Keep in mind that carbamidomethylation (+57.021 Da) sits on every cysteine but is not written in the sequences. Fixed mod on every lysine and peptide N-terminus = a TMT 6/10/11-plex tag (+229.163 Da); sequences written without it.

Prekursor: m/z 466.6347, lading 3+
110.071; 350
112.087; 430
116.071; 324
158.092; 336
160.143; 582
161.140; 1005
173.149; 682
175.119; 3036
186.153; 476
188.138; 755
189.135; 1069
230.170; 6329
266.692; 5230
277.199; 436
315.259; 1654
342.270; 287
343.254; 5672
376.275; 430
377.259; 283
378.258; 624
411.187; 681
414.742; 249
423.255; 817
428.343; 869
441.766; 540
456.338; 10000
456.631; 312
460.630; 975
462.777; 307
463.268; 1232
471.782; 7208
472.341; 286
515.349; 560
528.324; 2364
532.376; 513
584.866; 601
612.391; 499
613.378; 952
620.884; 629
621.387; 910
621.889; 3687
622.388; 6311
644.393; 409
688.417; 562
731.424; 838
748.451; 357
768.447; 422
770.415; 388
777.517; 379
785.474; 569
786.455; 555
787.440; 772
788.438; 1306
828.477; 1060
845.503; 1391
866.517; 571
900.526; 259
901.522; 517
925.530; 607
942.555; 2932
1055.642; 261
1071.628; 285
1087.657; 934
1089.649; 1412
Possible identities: {"LLPPSEKR": "confident"}
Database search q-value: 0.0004 | Source protein: Heterogeneous nuclear ribonucleoprotein U-like protein 2 (Hnrnpul2, A6HZV0) | Protein's organism: Rattus norvegicus | Observed mass: 1396.882 Da | Stretches of unproven order: S5-E6
Assignments:
110.071; 350 (?)
112.087; 430 (immonium R-NH3)
116.071; 324 (?)
158.092; 336 (y1-NH3)
160.143; 582 (?)
161.140; 1005 (?)
173.149; 682 (?)
175.119; 3036 (y1)
186.153; 476 (?)
188.138; 755 (?)
189.135; 1069 (?)
230.170; 6329 (intact tag)
266.692; 5230 (y2²⁺)
277.199; 436 (?)
315.259; 1654 (a1)
342.270; 287 (?)
343.254; 5672 (b1)
376.275; 430 (?)
377.259; 283 (?)
378.258; 624 (?)
411.187; 681 (internal PPSE)
414.742; 249 (y5-NH3²⁺)
423.255; 817 (y5²⁺)
428.343; 869 (a2)
441.766; 540 (?)
456.338; 10000 (b2)
456.631; 312 (?)
460.630; 975 (parent-H2O³⁺)
462.777; 307 (y6-H2O²⁺)
463.268; 1232 (y6-NH3²⁺)
471.782; 7208 (y6²⁺)
472.341; 286 (?)
515.349; 560 (y2-NH3)
528.324; 2364 (y7²⁺)
532.376; 513 (y2)
584.866; 601 (?)
612.391; 499 (b7²⁺)
613.378; 952 (?)
620.884; 629 (?)
621.387; 910 (?)
621.889; 3687 (?)
622.388; 6311 (?)
644.393; 409 (y3-NH3)
688.417; 562 (?)
731.424; 838 (y4-NH3)
748.451; 357 (y4)
768.447; 422 (internal PPSEK)
770.415; 388 (?)
777.517; 379 (?)
785.474; 569 (?)
786.455; 555 (?)
787.440; 772 (?)
788.438; 1306 (?)
828.477; 1060 (y5-NH3)
845.503; 1391 (y5)
866.517; 571 (b6)
900.526; 259 (?)
901.522; 517 (?)
925.530; 607 (y6-NH3)
942.555; 2932 (y6)
1055.642; 261 (y7)
1071.628; 285 (?)
1087.657; 934 (?)
1089.649; 1412 (?)

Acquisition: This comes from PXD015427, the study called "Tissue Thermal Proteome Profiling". Organism(s): Rattus norvegicus. Peptides were produced with trypsin as the protease. Fragment spectra were generated by HCD and measured on Q Exactive.